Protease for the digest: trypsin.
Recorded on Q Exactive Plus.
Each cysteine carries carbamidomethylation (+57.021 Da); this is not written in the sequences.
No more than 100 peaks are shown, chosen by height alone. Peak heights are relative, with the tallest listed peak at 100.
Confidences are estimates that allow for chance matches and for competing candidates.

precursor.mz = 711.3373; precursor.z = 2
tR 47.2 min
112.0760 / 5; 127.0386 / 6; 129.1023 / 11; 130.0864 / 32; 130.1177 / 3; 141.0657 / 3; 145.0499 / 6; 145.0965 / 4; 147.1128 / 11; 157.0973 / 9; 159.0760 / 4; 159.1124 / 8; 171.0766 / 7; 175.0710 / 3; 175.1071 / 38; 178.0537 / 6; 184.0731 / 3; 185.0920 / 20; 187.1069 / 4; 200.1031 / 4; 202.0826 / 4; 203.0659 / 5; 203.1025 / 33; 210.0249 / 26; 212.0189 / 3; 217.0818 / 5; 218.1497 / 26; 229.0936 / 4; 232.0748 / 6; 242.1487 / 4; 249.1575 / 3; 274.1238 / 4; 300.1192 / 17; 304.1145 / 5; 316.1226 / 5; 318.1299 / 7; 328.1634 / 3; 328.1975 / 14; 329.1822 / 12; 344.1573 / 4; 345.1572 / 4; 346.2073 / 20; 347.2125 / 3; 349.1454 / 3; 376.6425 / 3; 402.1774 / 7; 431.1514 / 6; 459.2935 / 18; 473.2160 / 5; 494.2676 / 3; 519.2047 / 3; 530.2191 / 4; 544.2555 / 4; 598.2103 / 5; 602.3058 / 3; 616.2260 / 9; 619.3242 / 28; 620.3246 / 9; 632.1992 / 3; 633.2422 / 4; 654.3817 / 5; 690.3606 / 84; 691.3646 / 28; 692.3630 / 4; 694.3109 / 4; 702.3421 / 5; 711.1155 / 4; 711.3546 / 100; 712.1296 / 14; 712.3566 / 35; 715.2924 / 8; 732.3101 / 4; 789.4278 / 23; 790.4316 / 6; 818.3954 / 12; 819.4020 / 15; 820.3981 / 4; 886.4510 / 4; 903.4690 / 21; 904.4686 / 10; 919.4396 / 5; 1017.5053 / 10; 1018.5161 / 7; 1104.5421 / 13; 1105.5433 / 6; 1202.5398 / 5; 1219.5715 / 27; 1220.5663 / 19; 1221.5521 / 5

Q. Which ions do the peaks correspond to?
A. [(147.1128, "y1 +K"), (218.1497, "y2 +A"), (346.2073, "y3 +Q"), (459.2935, "y4 +I"), (619.3242, "y5 +C"), (690.3606, "y6 +A"), (789.4278, "y7 +V"), (903.4690, "y8 +N"), (1017.5053, "y9 +N"), (1104.5421, "y10 +S"), (1219.5715, "y11 +D"), (203.1025, "b2 +TT"), (318.1299, "b3 +D"), (519.2047, "b5 +SN"), (633.2422, "b6 +N"), (732.3101, "b7 +V"), (129.1023, "y1-H2O"), (130.0864, "y1-NH3"), (328.1975, "y3-H2O"), (329.1822, "y3-NH3"), (886.4510, "y8-NH3"), (544.2555, "y10-NH3 2+"), (1202.5398, "y11-NH3"), (185.0920, "b2-H2O"), (300.1192, "b3-H2O"), (616.2260, "b6-NH3"), (715.2924, "b7-NH3"), (175.1071, "a2"), (175.0710, "int. DS-CO"), (184.0731, "int. SN-H2O"), (200.1031, "int. QA"), (202.0826, "int. SN"), (203.0659, "int. DS"), (217.0818, "int. TD"), (229.0936, "int. NN"), (232.0748, "int. AC"), (242.1487, "int. IQ"), (274.1238, "int. CI"), (304.1145, "int. TDS"), (316.1226, "int. SNN"), (328.1634, "int. NNV"), (345.1572, "int. ACI"), (402.1774, "int. CIQ"), (431.1514, "int. DSNN"), (473.2160, "int. ACIQ"), (347.2125, "y3 iso1"), (620.3246, "y5 iso1"), (691.3646, "y6 iso1"), (692.3630, "y6 iso2"), (790.4316, "y7 iso1"), (904.4686, "y8 iso1"), (1018.5161, "y9 iso1"), (1105.5433, "y10 iso1"), (1220.5663, "y11 iso1")]

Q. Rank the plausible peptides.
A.
1. TTDSNNVACIQAK	0.99

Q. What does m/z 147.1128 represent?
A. Peak at m/z 147.1128, assigned y1: the last residue (K), charge 1+.

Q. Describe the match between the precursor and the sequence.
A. Calculation gives m/z 711.3381, hence an error of -1.1 ppm.